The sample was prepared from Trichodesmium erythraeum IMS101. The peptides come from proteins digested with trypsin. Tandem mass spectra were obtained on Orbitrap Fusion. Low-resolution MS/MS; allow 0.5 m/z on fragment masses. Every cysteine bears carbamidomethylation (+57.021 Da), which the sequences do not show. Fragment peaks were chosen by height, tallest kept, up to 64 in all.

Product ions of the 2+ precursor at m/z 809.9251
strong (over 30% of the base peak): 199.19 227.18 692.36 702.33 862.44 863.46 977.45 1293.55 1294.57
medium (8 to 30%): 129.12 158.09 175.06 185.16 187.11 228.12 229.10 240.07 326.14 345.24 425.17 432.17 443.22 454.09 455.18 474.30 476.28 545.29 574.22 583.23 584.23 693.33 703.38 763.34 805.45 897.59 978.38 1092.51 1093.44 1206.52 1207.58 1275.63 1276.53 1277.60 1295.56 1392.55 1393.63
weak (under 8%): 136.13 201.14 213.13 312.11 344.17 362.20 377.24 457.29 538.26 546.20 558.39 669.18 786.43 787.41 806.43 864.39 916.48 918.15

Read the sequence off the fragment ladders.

For precursor m/z 809.9251 and charge 2+: neutral mass 1617.836 Da.

Stepping through the y ions from the C-terminus, beginning from water plus a proton (19.018):
y1 175.06: +156.04 = R
y3 345.24: +170.18 = a gap, perhaps A + V, or G + L/I
y4 474.30: +129.06 = E
y5 545.29: +70.99 = A
y6 692.36: +147.07 = F
y7 805.45: +113.09 = L/I
y8 862.44: +56.99 = G
y9 977.45: +115.01 = D
y10 1092.51: +115.06 = D
y11 1206.52: +114.01 = N
y12 1293.55: +87.03 = S
y13 1392.55: +99.00 = V
What remains between the final y ion and the whole peptide (MH+)? 226.29 = a gap, perhaps E + P, or L/I + L/I

Take a proton (1.007) as the start and read the b series from the N-terminus:
b2 227.18: +226.17 = a gap, perhaps E + P, or L/I + L/I
b3 326.14: +98.96 = V

These steps get as far as [226.17]VSNDDGLFAE[170.18]R, leaving the gaps open. I and L are not distinguished.

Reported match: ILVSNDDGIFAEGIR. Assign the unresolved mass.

The gap of 226.17 is IL, calculated 226.168.
The gap of 170.18 is GI, calculated 170.106.
Whole peptide: calculated 1617.836 Da, measured 1617.836.

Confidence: confident, 99%
Peak assignments: 175.06: y1 | 345.24: y3 | 474.30: y4 | 545.29: y5 | 692.36: y6 | 805.45: y7 | 862.44: y8 | 432.17: y8++ | 977.45: y9 | 1092.51: y10 | 1206.52: y11 | 1293.55: y12 | 1392.55: y13 | 227.18: b2 | 326.14: b3 | 158.09: y1-NH3 | 457.29: y4-NH3 | 787.41: y7-H2O | 1275.63: y12-H2O | 1276.53: y12-NH3 | 199.19: a2 | 786.43: a8 | 546.20: y5 isotope | 693.33: y6 isotope | 806.43: y7 isotope | 863.46: y8 isotope | 978.38: y9 isotope | 1093.44: y10 isotope | 1207.58: y11 isotope | 1277.60: y12-NH3 isotope | 1294.57: y12 isotope | 1393.63: y13 isotope